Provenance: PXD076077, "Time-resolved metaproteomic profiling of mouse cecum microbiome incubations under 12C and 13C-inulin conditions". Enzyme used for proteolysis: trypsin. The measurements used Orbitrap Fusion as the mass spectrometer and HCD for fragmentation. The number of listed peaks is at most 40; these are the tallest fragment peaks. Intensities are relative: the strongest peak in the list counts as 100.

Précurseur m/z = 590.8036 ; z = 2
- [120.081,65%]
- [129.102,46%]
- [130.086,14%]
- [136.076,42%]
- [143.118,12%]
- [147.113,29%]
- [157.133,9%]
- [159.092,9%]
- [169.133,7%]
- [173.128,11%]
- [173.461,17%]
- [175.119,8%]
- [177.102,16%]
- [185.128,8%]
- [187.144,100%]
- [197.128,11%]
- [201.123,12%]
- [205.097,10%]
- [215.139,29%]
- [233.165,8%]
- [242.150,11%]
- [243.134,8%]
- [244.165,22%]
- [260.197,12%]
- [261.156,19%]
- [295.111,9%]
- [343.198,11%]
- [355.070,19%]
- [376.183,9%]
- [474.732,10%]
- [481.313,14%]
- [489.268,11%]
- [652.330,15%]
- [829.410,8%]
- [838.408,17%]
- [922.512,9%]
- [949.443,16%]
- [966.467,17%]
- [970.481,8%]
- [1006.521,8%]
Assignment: TIQWYLDNK
P(correct): 99%
Mods: none
Theoretical neutral mass: 1179.5924 Da
Cleavages seen: 7 of 8
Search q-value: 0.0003
Neutral mass: 1179.593 Da
Order not shown by the fragments: T1-I2
Fragment annotation: 147.11: y1, 261.16: y2, 376.18: y3, 489.27: y4, 652.33: y5, 838.41: y6, 966.47: y7, 215.14: b2, 343.20: b3, 129.10: y1-18, 130.09: y1-17, 949.44: y7-17, 474.73: y7-18^2, 197.13: b2-18, 187.14: a2, 242.15: int IQ, 136.08: immonium Y, 159.09: immonium W